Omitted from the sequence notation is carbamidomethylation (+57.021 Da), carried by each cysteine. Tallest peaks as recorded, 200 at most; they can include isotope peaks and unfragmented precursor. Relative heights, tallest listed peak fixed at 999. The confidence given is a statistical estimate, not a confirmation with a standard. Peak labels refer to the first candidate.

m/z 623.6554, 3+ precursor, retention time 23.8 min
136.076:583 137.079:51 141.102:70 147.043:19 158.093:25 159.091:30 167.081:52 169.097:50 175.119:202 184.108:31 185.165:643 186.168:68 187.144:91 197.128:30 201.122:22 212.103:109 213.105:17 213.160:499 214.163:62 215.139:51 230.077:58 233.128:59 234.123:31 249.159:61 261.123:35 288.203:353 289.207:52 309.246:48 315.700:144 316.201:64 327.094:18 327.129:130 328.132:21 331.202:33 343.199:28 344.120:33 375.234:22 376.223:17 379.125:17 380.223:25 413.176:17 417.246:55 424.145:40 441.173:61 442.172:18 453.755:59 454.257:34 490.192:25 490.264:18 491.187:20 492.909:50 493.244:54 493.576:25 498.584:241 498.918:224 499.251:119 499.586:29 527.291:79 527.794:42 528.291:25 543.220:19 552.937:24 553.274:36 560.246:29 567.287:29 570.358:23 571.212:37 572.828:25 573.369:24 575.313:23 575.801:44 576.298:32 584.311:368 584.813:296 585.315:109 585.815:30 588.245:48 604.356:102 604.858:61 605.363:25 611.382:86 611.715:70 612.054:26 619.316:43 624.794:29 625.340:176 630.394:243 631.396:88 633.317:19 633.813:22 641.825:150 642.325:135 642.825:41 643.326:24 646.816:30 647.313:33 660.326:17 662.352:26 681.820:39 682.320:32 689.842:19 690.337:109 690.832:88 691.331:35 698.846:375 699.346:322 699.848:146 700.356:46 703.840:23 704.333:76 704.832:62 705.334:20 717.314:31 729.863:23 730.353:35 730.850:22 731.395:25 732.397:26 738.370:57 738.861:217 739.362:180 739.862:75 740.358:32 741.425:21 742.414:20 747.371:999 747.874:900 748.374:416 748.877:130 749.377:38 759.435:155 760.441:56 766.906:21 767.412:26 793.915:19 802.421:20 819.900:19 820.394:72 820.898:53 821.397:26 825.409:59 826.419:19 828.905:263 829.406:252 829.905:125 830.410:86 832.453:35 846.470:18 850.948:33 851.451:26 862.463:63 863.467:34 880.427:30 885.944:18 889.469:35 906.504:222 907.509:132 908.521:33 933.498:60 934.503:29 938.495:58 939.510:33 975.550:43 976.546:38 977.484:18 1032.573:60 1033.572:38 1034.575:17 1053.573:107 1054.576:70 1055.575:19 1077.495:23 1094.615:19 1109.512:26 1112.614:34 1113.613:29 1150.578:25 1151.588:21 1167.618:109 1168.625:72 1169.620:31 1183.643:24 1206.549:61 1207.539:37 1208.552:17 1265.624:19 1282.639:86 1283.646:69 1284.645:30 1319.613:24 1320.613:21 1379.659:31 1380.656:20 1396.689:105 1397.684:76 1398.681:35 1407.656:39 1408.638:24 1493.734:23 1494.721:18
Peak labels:
175.119	y1
288.203	y2
417.246	y3
573.369	y4
630.394	y5
315.700	y5(2+)
759.435	y6
380.223	y6(2+)
906.504	y7
453.755	y7(2+)
1053.573	y8
527.291	y8(2+)
1167.618	y9
584.311	y9(2+)
1282.639	y10
641.825	y10(2+)
1396.689	y11
698.846	y11(2+)
1493.734	y12
747.371	y12(2+)
498.584	y12(3+)
828.905	y13(2+)
552.937	y13(3+)
213.160	b2
376.223	b3
158.093	y1-NH3
741.425	y6-H2O
742.414	y6-NH3
889.469	y7-NH3
1150.578	y9-NH3
575.801	y9-NH3(2+)
1265.624	y10-NH3
633.317	y10-NH3(2+)
1379.659	y11-NH3
689.842	y11-H2O(2+)
690.337	y11-NH3(2+)
738.370	y12-H2O(2+)
738.861	y12-NH3(2+)
819.900	y13-H2O(2+)
820.394	y13-NH3(2+)
185.165	a2
184.108	internal PN-CO
212.103	internal PN
230.077	internal ND
233.128	internal YP-CO
261.123	internal YP
327.129	internal PND
343.199	internal EGK[Dimethyl]
344.120	internal NDN
441.173	internal PNDN
490.192	internal YPND
490.264	internal FEGK[Dimethyl]
491.187	internal NDNF
588.245	internal PNDNF
136.076	immonium Y
137.079	immonium Y iso1
186.168	a2 iso1
213.105	internal PN iso1
214.163	b2 iso1
289.207	y2 iso1
316.201	y5(2+) iso1
328.132	internal PND iso1
442.172	internal PNDN iso1
454.257	y7(2+) iso1
498.918	y12(3+) iso1
499.251	y12(3+) iso2
499.586	y12(3+) iso3
527.794	y8(2+) iso1
528.291	y8(2+) iso2
553.274	y13(3+) iso1
576.298	y9-NH3(2+) iso1
584.813	y9(2+) iso1
585.315	y9(2+) iso2
585.815	y9(2+) iso3
631.396	y5 iso1
633.813	y10-NH3(2+) iso1
642.325	y10(2+) iso1
642.825	y10(2+) iso2
643.326	y10(2+) iso3
690.832	y11-NH3(2+) iso1
691.331	y11-NH3(2+) iso2
699.346	y11(2+) iso1
699.848	y11(2+) iso2
700.356	y11(2+) iso3
739.362	y12-NH3(2+) iso1
739.862	y12-NH3(2+) iso2
740.358	y12-NH3(2+) iso3
747.874	y12(2+) iso1
748.374	y12(2+) iso2
748.877	y12(2+) iso3
760.441	y6 iso1
820.898	y13-NH3(2+) iso1
821.397	y13-NH3(2+) iso2
829.406	y13(2+) iso1
829.905	y13(2+) iso2
830.410	y13(2+) iso3
907.509	y7 iso1
1054.576	y8 iso1
1055.575	y8 iso2
1151.588	y9-NH3 iso1
1168.625	y9 iso1
1169.620	y9 iso2
1283.646	y10 iso1
1284.645	y10 iso2
1380.656	y11-NH3 iso1
1397.684	y11 iso1
1398.681	y11 iso2
Possible sequences:
1. VLYPNDNFFEGK[Dimethyl]ELR (prob. 0.90)
PTMs: dimethylation on K12 | Calculated monoisotopic mass: 1867.9468 Da | Error: -1.3 ppm | Order not fixed by the main ion series: V1-L2

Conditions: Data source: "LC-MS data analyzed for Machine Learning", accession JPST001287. The sample originates from Mus musculus. Experimental condition: strain: C57BL/6; material: liver; health: healthy adult male; extract: tryptic and Lys-C peptides; mix: light and heavy dimethyl-labelled liver digest 1:1. The proteins were cleaved with trypsin. Measurements were performed with Q Exactive as the instrument.